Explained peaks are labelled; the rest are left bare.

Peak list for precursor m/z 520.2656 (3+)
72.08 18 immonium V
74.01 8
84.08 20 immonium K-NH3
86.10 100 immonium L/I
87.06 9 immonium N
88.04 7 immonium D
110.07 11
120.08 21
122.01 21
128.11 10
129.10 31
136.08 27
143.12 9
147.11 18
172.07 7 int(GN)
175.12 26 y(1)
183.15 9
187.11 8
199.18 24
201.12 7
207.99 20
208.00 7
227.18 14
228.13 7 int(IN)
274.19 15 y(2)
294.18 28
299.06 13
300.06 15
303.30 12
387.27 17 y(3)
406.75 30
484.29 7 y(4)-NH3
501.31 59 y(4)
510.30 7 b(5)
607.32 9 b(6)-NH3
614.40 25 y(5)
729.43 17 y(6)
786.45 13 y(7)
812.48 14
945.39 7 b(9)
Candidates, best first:
- KNPLGNC(+45.99)GDINLVR (confidence 0.99)
Molecular formula: C64H111N21O20S2
Calculated mass: 1557.7756 Da
Error: -0.4 ppm
Share of listed intensity explained: 51%
Cleavages seen: 8 of 13
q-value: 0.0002
Protein: Probable helicase senataxin (Setx, A2AKX3)
Protein positions: 2008-2021
Measured neutral mass: 1557.775 Da

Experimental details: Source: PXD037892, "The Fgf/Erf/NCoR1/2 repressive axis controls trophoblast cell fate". Sample species: Mus musculus. The study asks how Fgf/Erk signalling inhibition in mouse trophoblast stem cells turns the repressor Erf into a partner of the NCoR1/2 co-repressor complex to drive differentiation. Flag-tagged Erf or Tbl1x was pulled down from nuclear extracts of PD0325901-treated cells and interactors were identified by mass spectrometry. These two runs are Tbl1x-3xFlag pull-downs after PD treatment. Sample conditions: strain: TSGFP trophoblast stem cell line; material: trophoblast stem cells; genotype: Tbl1x-3xFlag overexpression; treatment: PD0325901; dose: 3 µM; extract: anti-FLAG co-immunoprecipitation of nuclear extract, on-bead digest; method: Q Exactive HF. The proteins had been digested by trypsin. Fragmentation by HCD.